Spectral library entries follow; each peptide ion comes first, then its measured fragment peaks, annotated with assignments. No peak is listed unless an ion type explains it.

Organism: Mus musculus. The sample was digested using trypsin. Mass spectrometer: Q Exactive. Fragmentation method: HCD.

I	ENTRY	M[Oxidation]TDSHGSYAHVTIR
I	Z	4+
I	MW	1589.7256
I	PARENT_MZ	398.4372
mass/charge|Height|annotation
110.071|100|imm. H
136.075|26|imm. Y
158.092|7|y1-NH3
175.118|38|y1
187.143|7|int(TI-CO)
195.087|5|int(HG)
209.102|4|int(AH)
209.139|4|int(HV-CO)
215.138|5|int(TI)
225.097|7|int(SH)
237.134|4|int(HV)
271.176|3|y2-NH3
288.202|7|y2
313.192|23|y5 2+
338.181|7|int(HVT)
348.710|7|y6 2+
380.867|15|y10 3+
389.250|49|y3
409.878|8|y11 3+
430.241|4|y7 2+
448.220|10|y12 3+
473.759|4|y8 2+
488.318|56|y4
493.265|4|y9-H2O 2+
502.268|18|y9 2+
570.797|4|y10 2+
571.298|4|y10 2+ 13C
625.376|19|y5
696.412|8|y6
1003.528|5|y9
END
Confidence: almost certain

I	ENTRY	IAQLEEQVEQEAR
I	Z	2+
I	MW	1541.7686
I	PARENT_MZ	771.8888
mass/charge|Height|annotation
157.133|33|a2
175.118|54|y1
185.127|21|b2
246.155|27|y2
313.186|76|b3
503.256|18|y4
632.299|46|y5
670.824|33|y11-H2O 2+
731.365|46|y6
763.381|17|precursor-NH3 2+
842.394|23|y7-NH3
859.427|25|y7
988.464|75|y8
1117.512|100|y9
1230.592|90|y10
END
Confidence: almost certain